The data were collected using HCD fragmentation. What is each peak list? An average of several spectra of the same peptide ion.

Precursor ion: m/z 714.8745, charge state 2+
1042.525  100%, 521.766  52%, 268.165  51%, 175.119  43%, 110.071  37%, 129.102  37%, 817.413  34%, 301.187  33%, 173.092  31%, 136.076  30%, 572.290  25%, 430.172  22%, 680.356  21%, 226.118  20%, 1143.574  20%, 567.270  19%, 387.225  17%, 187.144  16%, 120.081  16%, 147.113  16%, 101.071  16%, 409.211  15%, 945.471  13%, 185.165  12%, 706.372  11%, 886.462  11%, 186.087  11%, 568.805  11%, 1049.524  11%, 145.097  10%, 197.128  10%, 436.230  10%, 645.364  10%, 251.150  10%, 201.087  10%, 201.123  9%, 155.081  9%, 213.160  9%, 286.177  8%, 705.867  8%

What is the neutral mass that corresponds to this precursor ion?
Using (m/z − 1.00728) × 2, the mass is 1427.734 Da.

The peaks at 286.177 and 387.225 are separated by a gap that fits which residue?
Gap: 101.048 | Match: threonine (T) | Residue mass: 101.048

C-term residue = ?
That is arginine (R).

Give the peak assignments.
101.071 immonium Q | 110.071 immonium H | 120.081 immonium F | 145.097 a2 | 155.081 b2-H2O | 173.092 b2 | 175.119 y1 | 226.118 internal-PQ | 251.150 internal-HL | 268.165 b3-H2O | 286.177 b3 | 387.225 b4 | 409.211 y6++ | 436.230 y3 | 521.766 y8++ | 567.270 y4 | 572.290 y9++ | 680.356 y5 | 705.867 prec-H2O++ | 706.372 prec-H2O++ M+1 | 817.413 y6 | 945.471 y7 | 1042.525 y8 | 1143.574 y9

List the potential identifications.
ATITPQHLMFNR
How sure: 99%

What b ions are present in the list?
b2, b3 and b4.

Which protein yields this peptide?
Dihydroorotase (pyrC, P05020), residues 197 to 208.

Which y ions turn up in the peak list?
y1, y3, y4, y5, y6, y7, y8 and y9.

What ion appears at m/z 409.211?
At m/z 409.211: y6++, corresponding to the last 6 residues (HLMFNR), charge 2+.